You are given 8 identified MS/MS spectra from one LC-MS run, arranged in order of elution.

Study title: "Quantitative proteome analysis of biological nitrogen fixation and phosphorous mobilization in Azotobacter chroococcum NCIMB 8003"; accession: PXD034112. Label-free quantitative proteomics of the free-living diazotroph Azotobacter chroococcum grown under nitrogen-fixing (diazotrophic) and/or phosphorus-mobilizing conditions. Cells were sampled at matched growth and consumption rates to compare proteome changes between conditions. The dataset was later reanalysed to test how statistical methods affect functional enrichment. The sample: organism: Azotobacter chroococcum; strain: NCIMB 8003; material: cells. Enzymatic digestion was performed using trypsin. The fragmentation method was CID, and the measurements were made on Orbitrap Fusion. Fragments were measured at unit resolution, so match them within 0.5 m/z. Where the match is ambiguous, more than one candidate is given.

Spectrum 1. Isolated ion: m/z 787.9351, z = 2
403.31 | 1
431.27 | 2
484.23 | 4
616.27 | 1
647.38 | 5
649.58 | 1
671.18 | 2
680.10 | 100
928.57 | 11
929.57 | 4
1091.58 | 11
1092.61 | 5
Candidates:
1. TDPGIYPSQEVLKK, highly likely
Theoretical neutral mass: 1573.8352 Da; Matched intensity: 95%; Stretches of unproven order: T1-D2, P3-I5, P7-K14
Fragment assignments: y(12)(2+) (680.10), y(8) (928.57), y(9) (1091.58), y(9) isotope (1092.61), b(6) (647.38), b(5) (484.23), y(8) isotope (929.57)

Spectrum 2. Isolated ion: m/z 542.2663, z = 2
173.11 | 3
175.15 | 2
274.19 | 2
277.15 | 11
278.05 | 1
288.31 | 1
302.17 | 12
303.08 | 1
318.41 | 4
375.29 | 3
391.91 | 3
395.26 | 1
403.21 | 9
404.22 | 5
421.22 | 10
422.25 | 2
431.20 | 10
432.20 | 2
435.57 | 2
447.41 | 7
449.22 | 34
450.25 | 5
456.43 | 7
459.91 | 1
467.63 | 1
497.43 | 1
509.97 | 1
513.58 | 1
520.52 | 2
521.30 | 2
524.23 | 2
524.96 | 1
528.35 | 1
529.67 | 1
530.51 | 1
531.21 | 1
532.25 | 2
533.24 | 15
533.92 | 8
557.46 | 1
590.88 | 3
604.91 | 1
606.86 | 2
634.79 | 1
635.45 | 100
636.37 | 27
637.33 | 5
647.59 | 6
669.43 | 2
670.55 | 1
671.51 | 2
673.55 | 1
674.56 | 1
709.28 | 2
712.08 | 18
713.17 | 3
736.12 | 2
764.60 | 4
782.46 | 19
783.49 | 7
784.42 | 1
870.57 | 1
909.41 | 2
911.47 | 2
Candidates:
1. GDEFPYTVR, almost certain
Theoretical neutral mass: 1082.5033 Da; Matched intensity: 68%; Stretches of unproven order: G1-D2, P5-Y6, T7-R9
Fragment assignments: y(5) (635.45), b(4) (449.22), y(5) isotope (636.37), y(6) (782.46), precursor-18(2+) (533.24), b(3) (302.17), a(4) (421.22), b(4)-18 (431.20), y(6) isotope (783.49), y(7)-18(2+) (447.41), y(7)(2+) (456.43), b(4) isotope (450.25), y(5)(2+) (318.41), y(6)-18 (764.60), y(3) (375.29), b(2) (173.11), y(6)(2+) (391.91)

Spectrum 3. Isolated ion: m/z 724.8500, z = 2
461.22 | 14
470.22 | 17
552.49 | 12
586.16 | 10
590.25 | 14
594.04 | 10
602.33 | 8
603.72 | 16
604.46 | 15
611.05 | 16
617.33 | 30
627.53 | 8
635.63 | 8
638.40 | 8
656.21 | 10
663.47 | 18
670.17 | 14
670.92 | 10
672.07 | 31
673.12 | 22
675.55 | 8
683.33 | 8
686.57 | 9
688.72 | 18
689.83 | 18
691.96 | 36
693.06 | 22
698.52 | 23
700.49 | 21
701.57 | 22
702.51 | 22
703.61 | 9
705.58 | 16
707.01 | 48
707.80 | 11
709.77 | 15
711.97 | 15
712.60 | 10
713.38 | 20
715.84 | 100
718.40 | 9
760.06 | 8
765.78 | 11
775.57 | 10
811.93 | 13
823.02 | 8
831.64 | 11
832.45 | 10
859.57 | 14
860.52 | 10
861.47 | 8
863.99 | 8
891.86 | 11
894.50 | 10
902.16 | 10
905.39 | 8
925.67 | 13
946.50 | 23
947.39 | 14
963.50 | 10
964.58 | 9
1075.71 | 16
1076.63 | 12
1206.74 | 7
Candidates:
1. ELMESELFGHEK, almost certain
Theoretical neutral mass: 1447.6653 Da; Matched intensity: 24%; Stretches of unproven order: E1-L2, M3-E4, E6-L7, G9-K12
Fragment assignments: precursor-18(2+) (715.84), y(5) (617.33), y(8) (946.50), y(6)-17 (713.38), y(4) (470.22), b(5) (590.25), y(8) isotope (947.39), y(7) (859.57), y(10) (1206.74)

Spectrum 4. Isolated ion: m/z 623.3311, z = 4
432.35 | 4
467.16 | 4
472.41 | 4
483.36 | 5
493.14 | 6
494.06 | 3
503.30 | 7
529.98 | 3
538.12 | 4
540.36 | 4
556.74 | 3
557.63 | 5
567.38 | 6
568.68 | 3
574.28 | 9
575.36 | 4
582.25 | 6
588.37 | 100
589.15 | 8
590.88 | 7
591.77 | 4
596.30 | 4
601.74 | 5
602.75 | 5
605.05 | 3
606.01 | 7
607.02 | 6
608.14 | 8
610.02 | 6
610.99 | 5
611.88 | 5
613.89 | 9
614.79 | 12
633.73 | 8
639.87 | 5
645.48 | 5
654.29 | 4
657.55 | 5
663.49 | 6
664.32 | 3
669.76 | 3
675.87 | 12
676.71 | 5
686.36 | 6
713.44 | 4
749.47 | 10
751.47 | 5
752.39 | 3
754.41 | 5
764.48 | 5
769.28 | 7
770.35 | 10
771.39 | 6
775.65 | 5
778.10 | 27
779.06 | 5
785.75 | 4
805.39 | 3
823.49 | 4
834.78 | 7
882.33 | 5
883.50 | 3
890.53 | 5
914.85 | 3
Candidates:
1. HTDLPVC(+57.02)IGFGIRSPEHAASVAR, almost certain
Theoretical neutral mass: 2489.2598 Da; Matched intensity: 38%; Stretches of unproven order: H1-L4, P5-I8, G11-H17, S20-R23
Fragment assignments: b(16)-18(3+) or b(16)-17(3+) (588.37), y(15)(2+) (778.10), y(13)(2+) (675.87), y(14)(2+) (749.47), y(6) (574.28), y(5) (503.30), y(4) (432.35), b(4) (467.16), y(6) isotope (575.36)

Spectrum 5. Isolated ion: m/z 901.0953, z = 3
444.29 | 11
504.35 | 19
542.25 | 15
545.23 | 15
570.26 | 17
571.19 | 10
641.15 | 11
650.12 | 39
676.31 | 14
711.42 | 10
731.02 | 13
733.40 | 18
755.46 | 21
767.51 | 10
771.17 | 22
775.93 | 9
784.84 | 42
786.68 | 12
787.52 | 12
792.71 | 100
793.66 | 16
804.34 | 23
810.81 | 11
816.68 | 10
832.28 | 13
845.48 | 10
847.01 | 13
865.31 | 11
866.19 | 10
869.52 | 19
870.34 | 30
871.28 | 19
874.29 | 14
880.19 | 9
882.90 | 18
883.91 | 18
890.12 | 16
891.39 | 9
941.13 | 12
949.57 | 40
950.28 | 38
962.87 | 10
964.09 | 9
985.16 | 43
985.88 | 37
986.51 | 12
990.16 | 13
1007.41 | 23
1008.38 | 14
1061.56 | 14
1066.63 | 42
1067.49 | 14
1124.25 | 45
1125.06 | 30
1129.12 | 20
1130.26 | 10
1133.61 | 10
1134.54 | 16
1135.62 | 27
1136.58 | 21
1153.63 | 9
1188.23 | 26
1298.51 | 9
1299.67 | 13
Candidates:
1. YYKDYAGGTDLGVYGAHDNVYFGR, almost certain
Theoretical neutral mass: 2700.2245 Da; Matched intensity: 52%; Stretches of unproven order: G7-D10, L11-V13, G15-A16, N19-V20, Y21-R24
Fragment assignments: y(22)(3+) (792.71), y(21)(2+) (1124.25), y(19)(2+) (985.16), y(20)(2+) (1066.63), y(14)(2+) (784.84), y(18)(2+) (949.57), y(11)(2+) or b(18)(3+) (650.12), y(7) (870.34), y(10) (1135.62), y(22)(2+) (1188.23), b(6) (804.34), y(8) (1007.41), y(10) isotope (1136.58), y(6) (755.46), y(7) isotope (871.28), b(5) (733.40), b(4) (570.26), b(10) (1134.54), y(4) (542.25), y(8) isotope (1008.38), y(23)(3+) (847.01), y(11) (1298.51)

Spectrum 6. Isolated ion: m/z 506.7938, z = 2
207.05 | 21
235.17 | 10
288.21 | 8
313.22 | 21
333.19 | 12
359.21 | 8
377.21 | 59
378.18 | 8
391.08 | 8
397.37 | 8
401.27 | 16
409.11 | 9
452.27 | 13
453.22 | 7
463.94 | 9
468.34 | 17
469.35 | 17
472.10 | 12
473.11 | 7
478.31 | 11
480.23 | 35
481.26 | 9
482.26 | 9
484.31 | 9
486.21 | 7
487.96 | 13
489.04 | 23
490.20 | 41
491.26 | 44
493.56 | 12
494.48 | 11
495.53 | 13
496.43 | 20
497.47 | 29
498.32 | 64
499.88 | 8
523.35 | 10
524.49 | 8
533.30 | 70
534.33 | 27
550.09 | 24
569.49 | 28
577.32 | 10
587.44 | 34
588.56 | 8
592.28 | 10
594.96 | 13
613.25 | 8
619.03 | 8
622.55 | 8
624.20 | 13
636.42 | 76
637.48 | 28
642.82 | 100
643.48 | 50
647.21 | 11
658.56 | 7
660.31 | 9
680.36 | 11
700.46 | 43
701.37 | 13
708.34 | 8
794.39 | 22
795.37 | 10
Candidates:
1. ALQPLLQET, highly likely
Theoretical neutral mass: 1011.5601 Da; Matched intensity: 24%; Stretches of unproven order: A1-Q3, P4-L5, Q7-T9
Fragment assignments: b(6) (636.42), y(3) (377.21), y(6) (700.46), y(4) (490.20), b(6) isotope (637.48), b(3) (313.22), y(6) isotope (701.37), b(5) (523.35), y(3)-18 (359.21), y(3) isotope (378.18)

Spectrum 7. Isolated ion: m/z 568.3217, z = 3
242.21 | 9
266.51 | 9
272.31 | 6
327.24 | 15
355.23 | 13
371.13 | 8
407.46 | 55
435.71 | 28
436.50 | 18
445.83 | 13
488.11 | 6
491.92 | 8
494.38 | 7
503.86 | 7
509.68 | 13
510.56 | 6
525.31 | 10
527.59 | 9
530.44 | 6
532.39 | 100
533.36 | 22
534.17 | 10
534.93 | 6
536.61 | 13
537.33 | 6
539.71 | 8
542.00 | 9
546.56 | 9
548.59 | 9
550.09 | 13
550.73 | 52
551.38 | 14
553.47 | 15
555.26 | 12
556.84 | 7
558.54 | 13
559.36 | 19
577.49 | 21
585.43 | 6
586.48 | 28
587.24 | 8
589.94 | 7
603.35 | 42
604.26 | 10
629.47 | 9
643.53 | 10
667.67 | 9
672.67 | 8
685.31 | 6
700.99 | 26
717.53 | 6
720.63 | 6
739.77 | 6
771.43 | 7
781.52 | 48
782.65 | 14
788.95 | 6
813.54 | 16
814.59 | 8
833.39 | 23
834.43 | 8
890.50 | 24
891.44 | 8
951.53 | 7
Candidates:
1. VAREETFGPLAPLFR, highly likely
Theoretical neutral mass: 1701.9202 Da; Matched intensity: 52%; Stretches of unproven order: V1-R3, E4-T6, P12-R15
Fragment assignments: y(4) (532.39), y(7)(2+) (407.46), b(10)(2+) (550.73), y(5) (603.35), b(11)(2+) (586.48), y(8)(2+) (435.71), b(8) (890.50), b(7) (833.39), y(4) isotope (533.36), b(11)-18(2+) (577.49), y(7) (813.54), b(3) (327.24), y(9)(2+) (509.68), b(8)(2+) (445.83), y(5) isotope (604.26), b(10)-18(2+) (542.00), y(7) isotope (814.59), b(7) isotope (834.43), b(8) isotope (891.44), b(9)(2+) (494.38)

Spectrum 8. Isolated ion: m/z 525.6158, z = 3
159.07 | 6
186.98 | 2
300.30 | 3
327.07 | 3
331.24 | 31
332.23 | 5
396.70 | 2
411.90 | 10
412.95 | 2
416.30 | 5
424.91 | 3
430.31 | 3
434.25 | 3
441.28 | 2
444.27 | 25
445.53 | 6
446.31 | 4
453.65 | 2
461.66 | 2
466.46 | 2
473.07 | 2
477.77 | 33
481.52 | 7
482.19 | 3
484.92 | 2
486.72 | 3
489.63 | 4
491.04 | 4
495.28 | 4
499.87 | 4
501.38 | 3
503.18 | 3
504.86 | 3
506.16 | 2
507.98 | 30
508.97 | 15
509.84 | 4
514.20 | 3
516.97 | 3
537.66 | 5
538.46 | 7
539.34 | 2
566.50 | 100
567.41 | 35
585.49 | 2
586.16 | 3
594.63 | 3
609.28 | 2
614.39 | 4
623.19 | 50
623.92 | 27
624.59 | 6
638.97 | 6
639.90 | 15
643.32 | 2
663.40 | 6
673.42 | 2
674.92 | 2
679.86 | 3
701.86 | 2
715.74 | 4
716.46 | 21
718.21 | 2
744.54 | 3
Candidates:
1. SGWLGILC(+57.02)DELRR, almost certain
Theoretical neutral mass: 1573.8035 Da; Matched intensity: 43%; Stretches of unproven order: S1-G2, W3-G5, I6-R13
Fragment assignments: y(9)(2+) or b(10)(2+) (566.50), y(10)(2+) or b(11)(2+) (623.19), y(11)(3+) (477.77), y(2) or b(3) (331.24), y(3) or b(4) (444.27), imm W (159.07), b(5) (501.38)